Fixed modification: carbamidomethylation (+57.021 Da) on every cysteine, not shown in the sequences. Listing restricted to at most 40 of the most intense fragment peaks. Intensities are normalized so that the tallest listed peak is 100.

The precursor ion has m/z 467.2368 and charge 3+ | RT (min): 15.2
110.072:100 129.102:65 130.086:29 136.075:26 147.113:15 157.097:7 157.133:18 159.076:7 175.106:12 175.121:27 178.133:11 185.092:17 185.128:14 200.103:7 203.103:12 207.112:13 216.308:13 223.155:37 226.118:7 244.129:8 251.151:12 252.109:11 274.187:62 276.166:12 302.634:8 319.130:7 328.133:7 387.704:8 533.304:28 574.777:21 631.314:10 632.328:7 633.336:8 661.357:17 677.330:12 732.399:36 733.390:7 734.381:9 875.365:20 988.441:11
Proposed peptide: HNCKDELDKIK, fair; or HIACSGVERDVR via the M+1 peak, speculative
Different peptides fit this precursor.
Assigned peaks for the leading candidate:
110.072 Imm-H
129.102 y(1)-H2O
130.086 y(1)-NH3
147.113 y(1)
252.109 b(2)
328.133 b(5)++
319.130 b(5)-H2O++

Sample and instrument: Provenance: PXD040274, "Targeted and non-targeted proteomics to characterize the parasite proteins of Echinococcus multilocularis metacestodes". Sample from Echinococcus multilocularis. Experimental condition: material: metacestode vesicle tissue; method: nanoLC C18, Q Exactive, data-dependent label-free. Cleaved with trypsin. The method of fragmentation was HCD.